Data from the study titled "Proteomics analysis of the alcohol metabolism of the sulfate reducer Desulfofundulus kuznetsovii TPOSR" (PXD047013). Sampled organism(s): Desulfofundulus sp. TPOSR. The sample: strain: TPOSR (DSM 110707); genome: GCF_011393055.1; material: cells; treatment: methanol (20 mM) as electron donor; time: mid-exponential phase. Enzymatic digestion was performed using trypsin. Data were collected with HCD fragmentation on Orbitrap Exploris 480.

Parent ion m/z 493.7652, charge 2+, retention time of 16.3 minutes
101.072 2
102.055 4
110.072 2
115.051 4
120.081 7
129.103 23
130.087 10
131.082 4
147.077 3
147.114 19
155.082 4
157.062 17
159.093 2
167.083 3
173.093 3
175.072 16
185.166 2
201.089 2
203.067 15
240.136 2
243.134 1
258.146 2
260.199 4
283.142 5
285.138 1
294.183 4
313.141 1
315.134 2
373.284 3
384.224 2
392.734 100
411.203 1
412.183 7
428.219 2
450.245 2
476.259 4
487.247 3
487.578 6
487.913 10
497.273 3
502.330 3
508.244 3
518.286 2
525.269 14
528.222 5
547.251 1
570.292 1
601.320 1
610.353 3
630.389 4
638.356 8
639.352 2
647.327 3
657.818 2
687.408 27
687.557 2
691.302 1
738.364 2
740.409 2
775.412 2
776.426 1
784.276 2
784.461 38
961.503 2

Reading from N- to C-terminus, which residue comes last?
Lysine, written K.

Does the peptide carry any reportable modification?
No modification to report.

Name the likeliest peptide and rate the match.
1. SDPGQELIK (0.99)

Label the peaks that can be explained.
  147.114 y1
  260.199 y2
  373.284 y3
  502.330 y4
  630.389 y5
  687.408 y6
  784.461 y7
  392.734 y7(2+)
  450.245 y8(2+)
  203.067 b2
  129.103 y1-H2O
  130.087 y1-NH3
  384.224 y7-NH3(2+)
  175.072 a2
  155.082 internal-PG
  243.134 internal-EL
  283.142 internal-PGQ
  315.134 internal-GQE
  412.183 internal-PGQE
  428.219 internal-GQEL
  525.269 internal-PGQEL
  638.356 internal-PGQELI
  101.072 Imm-Q
  102.055 Imm-E

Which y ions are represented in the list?
y1, y2, y3, y4, y5, y6, y7 and y8.